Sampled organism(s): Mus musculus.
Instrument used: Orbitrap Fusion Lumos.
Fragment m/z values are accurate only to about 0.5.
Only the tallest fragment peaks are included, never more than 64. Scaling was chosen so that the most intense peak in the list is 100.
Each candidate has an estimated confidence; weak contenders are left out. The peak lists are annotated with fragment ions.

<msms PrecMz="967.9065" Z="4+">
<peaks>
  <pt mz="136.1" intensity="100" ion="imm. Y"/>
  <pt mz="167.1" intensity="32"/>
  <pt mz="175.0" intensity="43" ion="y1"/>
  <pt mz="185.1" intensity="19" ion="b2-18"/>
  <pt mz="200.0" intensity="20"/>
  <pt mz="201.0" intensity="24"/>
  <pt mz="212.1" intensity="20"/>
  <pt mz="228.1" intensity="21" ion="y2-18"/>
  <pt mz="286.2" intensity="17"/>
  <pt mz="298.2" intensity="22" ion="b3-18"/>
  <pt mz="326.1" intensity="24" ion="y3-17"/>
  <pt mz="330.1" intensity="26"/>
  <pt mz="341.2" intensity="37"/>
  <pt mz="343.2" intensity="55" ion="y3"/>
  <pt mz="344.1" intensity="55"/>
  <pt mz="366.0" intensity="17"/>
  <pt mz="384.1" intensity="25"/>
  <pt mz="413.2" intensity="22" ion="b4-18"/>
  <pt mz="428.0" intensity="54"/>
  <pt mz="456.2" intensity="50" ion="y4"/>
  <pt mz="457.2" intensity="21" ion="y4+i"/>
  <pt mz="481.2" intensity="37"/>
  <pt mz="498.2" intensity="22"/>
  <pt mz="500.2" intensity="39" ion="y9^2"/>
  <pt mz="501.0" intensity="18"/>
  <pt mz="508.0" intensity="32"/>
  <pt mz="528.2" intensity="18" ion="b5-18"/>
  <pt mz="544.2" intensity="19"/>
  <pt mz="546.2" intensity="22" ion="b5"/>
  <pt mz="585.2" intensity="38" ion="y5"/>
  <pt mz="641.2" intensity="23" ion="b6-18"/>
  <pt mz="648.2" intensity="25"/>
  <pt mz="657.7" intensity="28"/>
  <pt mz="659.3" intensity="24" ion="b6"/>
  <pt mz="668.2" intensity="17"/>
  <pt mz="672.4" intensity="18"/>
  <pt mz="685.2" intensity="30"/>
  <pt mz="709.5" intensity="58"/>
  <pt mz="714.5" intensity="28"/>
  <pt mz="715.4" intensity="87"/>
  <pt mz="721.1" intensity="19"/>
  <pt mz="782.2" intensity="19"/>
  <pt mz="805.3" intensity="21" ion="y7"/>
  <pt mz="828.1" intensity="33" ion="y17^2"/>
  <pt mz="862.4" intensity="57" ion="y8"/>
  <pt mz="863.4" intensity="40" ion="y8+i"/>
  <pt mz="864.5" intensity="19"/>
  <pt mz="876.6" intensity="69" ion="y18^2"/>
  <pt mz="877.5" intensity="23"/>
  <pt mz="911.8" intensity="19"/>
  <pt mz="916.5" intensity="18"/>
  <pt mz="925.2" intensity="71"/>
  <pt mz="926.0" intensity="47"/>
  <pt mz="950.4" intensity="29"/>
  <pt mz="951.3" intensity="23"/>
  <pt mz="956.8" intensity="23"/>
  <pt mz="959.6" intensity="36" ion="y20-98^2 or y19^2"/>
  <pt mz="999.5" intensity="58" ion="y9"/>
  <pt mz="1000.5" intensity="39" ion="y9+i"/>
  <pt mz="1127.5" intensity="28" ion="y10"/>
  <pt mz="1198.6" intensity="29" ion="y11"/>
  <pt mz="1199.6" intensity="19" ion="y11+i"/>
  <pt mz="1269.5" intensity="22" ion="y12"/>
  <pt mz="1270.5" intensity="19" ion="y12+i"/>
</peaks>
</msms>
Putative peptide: DSLDDLFPNEDEQS[Phospho]PAPS[Phospho]PGGGDVAAQHGGYEIPAR, 0.95
PTMs: phosphorylation on S14 and phosphorylation on S18
Theoretical neutral mass: 3867.5939 Da
Precursor error: +0.8 ppm
Explained intensity: 49%
From protein: Kinesin light chain 2 (Klc2, O88448)
Position in protein: 161-196
Species: Mus musculus
Precursor neutral mass: 3867.597 Da
Residues the ladder does not order: D1-D5, F7-S18, G20-V24, G30-Y31, P34-A35